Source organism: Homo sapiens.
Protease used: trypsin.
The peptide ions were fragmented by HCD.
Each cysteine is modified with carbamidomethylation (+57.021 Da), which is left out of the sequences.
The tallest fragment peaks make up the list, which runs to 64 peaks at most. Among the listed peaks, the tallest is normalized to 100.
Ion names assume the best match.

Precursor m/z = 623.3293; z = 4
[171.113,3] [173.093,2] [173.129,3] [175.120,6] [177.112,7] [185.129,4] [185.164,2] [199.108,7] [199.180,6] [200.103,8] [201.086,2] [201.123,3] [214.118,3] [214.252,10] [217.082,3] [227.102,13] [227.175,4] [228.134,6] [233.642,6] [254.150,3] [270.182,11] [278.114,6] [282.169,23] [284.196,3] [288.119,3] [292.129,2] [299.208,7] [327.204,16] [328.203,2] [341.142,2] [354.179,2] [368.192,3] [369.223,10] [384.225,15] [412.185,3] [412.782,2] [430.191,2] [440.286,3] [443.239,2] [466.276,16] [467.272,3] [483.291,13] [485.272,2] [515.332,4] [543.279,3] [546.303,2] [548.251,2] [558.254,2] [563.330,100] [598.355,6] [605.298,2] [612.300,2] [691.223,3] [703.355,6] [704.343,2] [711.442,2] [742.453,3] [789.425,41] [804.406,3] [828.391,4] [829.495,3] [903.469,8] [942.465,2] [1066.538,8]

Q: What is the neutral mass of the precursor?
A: Result 2489.288 Da; calc: (m/z − 1.00728) × 4.

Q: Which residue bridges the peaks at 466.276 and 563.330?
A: The residue mass of proline (P) is 97.053, which matches the gap of 97.054.

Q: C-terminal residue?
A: R (arginine).

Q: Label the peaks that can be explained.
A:
  175.120 y1
  369.223 y3
  466.276 y4
  233.642 y4(2+)
  563.330 y5
  282.169 y5(2+)
  789.425 y7
  903.469 y8
  1066.538 y9
  704.343 y13(2+)
  270.182 b2
  327.204 b3
  384.225 b4
  483.291 b5
  546.303 y5-NH3
  443.239 y8-H2O(2+)
  299.208 a3
  171.113 internal LG
  173.093 internal EA-CO
  173.129 internal IS-CO
  185.129 internal AI
  199.108 internal PE-CO
  200.103 internal AQ
  201.086 internal EA
  201.123 internal IS
  214.118 internal GGV
  217.082 internal SE
  227.102 internal PE
  228.134 internal LGG
  278.114 internal YN
  288.119 internal SEA
  292.129 internal QY

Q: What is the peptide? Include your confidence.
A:
#1 [+43.0058]-ILGGVISAISEAAAQYNPEPPPPR (0.99)

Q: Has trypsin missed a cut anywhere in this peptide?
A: The peptide contains none.

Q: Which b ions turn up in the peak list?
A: b2, b3, b4 and b5.

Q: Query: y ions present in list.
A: y1, y3, y4, y5, y7, y8, y9 and y13.